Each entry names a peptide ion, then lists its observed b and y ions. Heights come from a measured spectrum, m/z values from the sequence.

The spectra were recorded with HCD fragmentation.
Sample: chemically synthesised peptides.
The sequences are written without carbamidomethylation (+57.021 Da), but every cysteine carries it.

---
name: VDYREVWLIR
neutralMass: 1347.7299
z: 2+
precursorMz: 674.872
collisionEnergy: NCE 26
MZ: [175.119,288.203,401.287,534.267,567.825,587.366,625.338,663.310,686.435,762.378,815.477,948.457,1061.542,1174.625]
ab: [3,1,1,1,100,1,1,1,1,1,1,1,1,2]
ann: ["y1","y2","y3","b4","y8++","y4","y9++","b5","y5","b6","y6","b7","b8","b9"]

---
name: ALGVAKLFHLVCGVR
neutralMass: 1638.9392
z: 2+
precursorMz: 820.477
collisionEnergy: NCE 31
MZ: [175.119,185.128,242.150,341.218,412.255,491.239,590.308,614.853,650.371,653.434,703.392,728.416,937.562,987.519,1100.603,1228.698,1299.735]
ab: [100,21,38,26,18,13,33,30,45,33,35,54,14,90,79,44,43]
ann: ["y1","b2","b3","b4","b5","y4","y5","y10++","y11++","b7","y6","y13++","b9","y8","y9","y10","y11"]

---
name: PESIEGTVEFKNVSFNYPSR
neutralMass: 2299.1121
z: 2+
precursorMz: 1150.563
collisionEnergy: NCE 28
MZ: [175.119,227.103,314.135,359.204,427.219,522.267,556.261,613.283,636.310,783.378,813.399,870.410,872.936,937.458,942.441,969.479,994.000,1037.516,1083.522,1089.510,1211.617,1217.605,1358.685,1430.716,1487.728,1517.748,1744.865]
ab: [11,19,46,74,25,34,61,9,25,13,10,91,33,31,43,23,12,86,100,9,59,32,59,23,62,10,21]
ann: ["y1","b2","b3","y3","b4","y4","b5","b6","y5","y6","b8","y7","y15++","y16++","b9","y8","y17++","y18++","y9","b10","y10","b11","y11","b13","y12","b14","y15"]

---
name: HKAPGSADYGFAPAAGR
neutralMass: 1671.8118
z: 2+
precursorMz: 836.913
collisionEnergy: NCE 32
MZ: [175.119,266.161,337.198,471.267,542.305,668.818,704.336,746.394,768.384,909.458,1024.485,1239.575,1336.628,1407.665]
ab: [3,71,48,15,2,21,14,7,14,27,7,8,100,54]
ann: ["y1","b2","b3","y5","y6","y14++","y15++","y8","y16++","y9","y10","y13","y14","y15"]

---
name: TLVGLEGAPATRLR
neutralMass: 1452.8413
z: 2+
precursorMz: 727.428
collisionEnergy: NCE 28
MZ: [175.119,215.139,288.203,314.207,371.229,421.254,484.313,542.317,570.828,613.356,620.362,676.904,713.442,741.414,784.479,841.500,970.543,1083.627,1140.648,1239.717,1279.737]
ab: [56,73,9,20,27,100,16,18,47,27,71,15,57,13,6,62,30,16,27,8,27]
ann: ["y1","b2","y2","b3","b4","y8++","b5","y10++","y11++","b6","y12++","y13++","y6","b8","y7","y8","y9","y10","y11","y12","b13"]

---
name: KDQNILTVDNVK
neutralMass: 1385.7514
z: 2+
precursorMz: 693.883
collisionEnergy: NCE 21
MZ: [147.113,244.129,360.224,571.296,574.320,599.315,629.836,675.367,712.399,788.451,813.446,912.515,1027.542,1141.585,1143.637,1240.653,1258.664]
ab: [40,20,67,14,17,51,14,66,25,88,13,15,52,16,18,19,100]
ann: ["y1","b2","y3","b10++","y5","b5","y11++","y6","b6","y7","b7","b8","b9","b10","y10","b11","y11"]

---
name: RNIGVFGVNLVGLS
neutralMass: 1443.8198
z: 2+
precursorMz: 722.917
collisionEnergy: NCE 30
MZ: [106.050,219.134,276.155,372.711,375.224,422.245,441.257,479.267,535.809,540.325,585.343,613.854,687.394,744.415,843.484,957.526,1070.611,1169.679,1226.700]
ab: [2,21,8,11,10,26,4,43,100,32,9,7,20,22,36,82,49,35,56]
ann: ["y1","y2","y3","b7++","y4","b8++","b4","b9++","b10++","b5","b11++","b12++","b6","b7","b8","b9","b10","b11","b12"]

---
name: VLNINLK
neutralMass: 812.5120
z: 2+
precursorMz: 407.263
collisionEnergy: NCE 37
MZ: [147.113,213.160,244.166,260.197,327.203,374.240,440.287,487.324,601.367,714.451]
ab: [48,24,1,57,5,100,1,31,53,20]
ann: ["y1","b2","y4++","y2","b3","y3","b4","y4","y5","y6"]

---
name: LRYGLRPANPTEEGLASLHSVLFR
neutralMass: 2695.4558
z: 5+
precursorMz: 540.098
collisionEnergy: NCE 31
MZ: [175.119,217.132,322.187,379.719,380.221,413.903,435.271,436.261,464.280,479.777,515.296,521.301,571.838,600.348,620.352,621.372,664.870,684.873,729.391,749.394,758.431,777.905,834.447,871.515,958.547,1029.584]
ab: [5,2,2,10,4,2,3,4,6,9,26,100,4,23,11,17,13,20,15,6,11,10,2,4,7,6]
ann: ["y1","b3++","y2","y6++","b10+++","b11+++","y3","y7++","b8++","y8++","y9++","b9++","y10++","y11++","b11++","y5","y12++","b12++","y13++","b13++","y6","b14++","b15++","y7","y8","y9"]

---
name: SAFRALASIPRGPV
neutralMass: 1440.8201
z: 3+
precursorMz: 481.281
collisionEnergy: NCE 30
MZ: [118.086,159.076,215.139,263.161,267.145,272.160,319.703,323.687,359.206,398.737,402.722,428.262,462.246,525.314,533.283,568.849,614.352,638.398,642.383,646.367,677.901,717.404,725.430,796.468,804.436,917.520]
ab: [1,4,2,12,1,1,1,2,1,1,2,1,1,100,3,1,3,4,16,8,2,9,9,5,29,2]
ann: ["y1","b2","y2","y5++","b5++","y3","y6++","b6++","b7++","y8++","b8++","y4","b4","y5","b5","y11++","b12++","y6","y12++","b6","y13++","b7","y7","y8","b8","b9"]

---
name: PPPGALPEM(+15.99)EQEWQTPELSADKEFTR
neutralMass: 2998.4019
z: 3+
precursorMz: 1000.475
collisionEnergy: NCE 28
MZ: [175.119,195.113,276.167,340.690,349.187,420.224,423.235,477.238,533.308,533.780,552.278,630.361,646.828,680.373,697.352,759.404,795.400,866.437,906.439,918.942,953.469,982.971,1035.482,1047.492,1066.553,1121.010,1163.540,1234.058,1290.600,1292.648,1326.118,1393.696,1403.155,1451.682,1478.662,1521.754,1606.721,1707.768]
ab: [4,10,2,1,4,8,7,5,69,8,5,1,80,15,24,7,6,8,6,3,22,2,7,1,9,1,7,11,2,100,1,25,16,2,8,9,3,6]
ann: ["y1","b2","y2","y5++","b4","b5","y3","y8++","b6","y9++","y4","b7","y11++","y5","y12++","b8","y6","y7","b9","y15++","y8","y16++","b10","y17++","y9","y18++","b11","y20++","y21++","y11","y22++","y12","y24++","y25++","b13","y13","b14","b15"]

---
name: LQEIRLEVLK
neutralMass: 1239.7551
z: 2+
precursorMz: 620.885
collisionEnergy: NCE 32
MZ: [147.113,242.150,260.197,320.692,359.265,371.193,377.235,435.792,441.756,488.308,491.290,500.314,547.832,564.343,601.392,640.378,753.462,757.493,870.577,882.504,981.573,999.620,1094.657,1127.678]
ab: [82,32,49,1,16,11,2,5,24,3,14,4,1,33,4,7,3,8,16,71,100,47,67,8]
ann: ["y1","b2","y2","b5++","y3","b3","b6++","y7++","b7++","y4","b8++","y8++","b9++","y9++","y5","b5","b6","y6","y7","b7","b8","y8","b9","y9"]

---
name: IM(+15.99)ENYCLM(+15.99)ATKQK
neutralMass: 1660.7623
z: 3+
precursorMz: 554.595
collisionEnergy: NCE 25
MZ: [147.113,261.127,275.171,288.179,361.697,390.169,403.266,418.239,498.254,504.212,504.314,575.351,579.786,636.807,667.276,701.329,722.387,774.846,827.306,835.471,940.390,995.501]
ab: [3,18,3,1,4,4,3,4,5,4,5,10,8,15,6,100,12,81,5,5,3,1]
ann: ["y1","b2","y2","y5++","y6++","b3","y3","y7++","y8++","b4","y4","y5","y9++","y10++","b5","y11++","y6","y12++","b6","y7","b7","y8"]

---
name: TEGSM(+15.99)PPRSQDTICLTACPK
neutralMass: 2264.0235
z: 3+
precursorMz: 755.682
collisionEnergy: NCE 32
MZ: [147.113,231.098,244.166,288.119,375.151,404.196,425.202,475.233,522.186,576.281,601.759,652.283,689.365,823.903,849.396,872.429,945.947,962.480,989.463,1017.974,1063.527,1082.495,1202.511,1303.558]
ab: [8,40,29,11,7,15,5,8,3,18,3,3,17,10,33,100,17,8,14,73,5,5,3,2]
ann: ["y1","b2","y2","b3","b4","y3","y7++","y4","b5","y5","b11++","b12++","y6","y14++","y7","y15++","y16++","y8","y17++","y18++","y9","y19++","b11","b12"]